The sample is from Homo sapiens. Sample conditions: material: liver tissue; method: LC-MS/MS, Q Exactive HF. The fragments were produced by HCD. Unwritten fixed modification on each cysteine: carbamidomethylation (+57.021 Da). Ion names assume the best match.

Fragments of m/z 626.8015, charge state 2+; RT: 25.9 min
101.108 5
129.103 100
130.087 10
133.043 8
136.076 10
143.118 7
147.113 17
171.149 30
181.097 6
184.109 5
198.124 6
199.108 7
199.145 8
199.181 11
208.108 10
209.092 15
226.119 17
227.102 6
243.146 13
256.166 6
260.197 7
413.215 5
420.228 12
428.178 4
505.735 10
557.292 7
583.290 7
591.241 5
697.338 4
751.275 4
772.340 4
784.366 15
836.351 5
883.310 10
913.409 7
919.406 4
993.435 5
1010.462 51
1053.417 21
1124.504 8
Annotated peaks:
129.103  y1-H2O
1010.462  y8
147.113  y1
226.119  b2-NH3
209.092  int. PE-H2O
784.366  y6
243.146  b2
420.228  y3
505.735  y8++
136.076  imm Y
130.087  y1-NH3
133.043  imm C(cam)
1124.504  y9
199.108  int. PE-CO
260.197  y2
583.290  y4
913.409  y7
227.102  int. PE
993.435  y8-NH3
101.108  a1
591.241  int. PESNY
697.338  y5
428.178  int. NPES
751.275  int. PESNYC
Top candidate: KNPESNYCLK
P(correct): 0.99
PTMs: only the fixed ones; Molecular formula: C53H85N15O18S; Theoretical neutral mass: 1251.5918 Da; Mass error: -2.7 ppm; Share of listed intensity explained: 70%; Backbone bonds with an ion: 9 of 9; Residues whose order the peaks leave open: none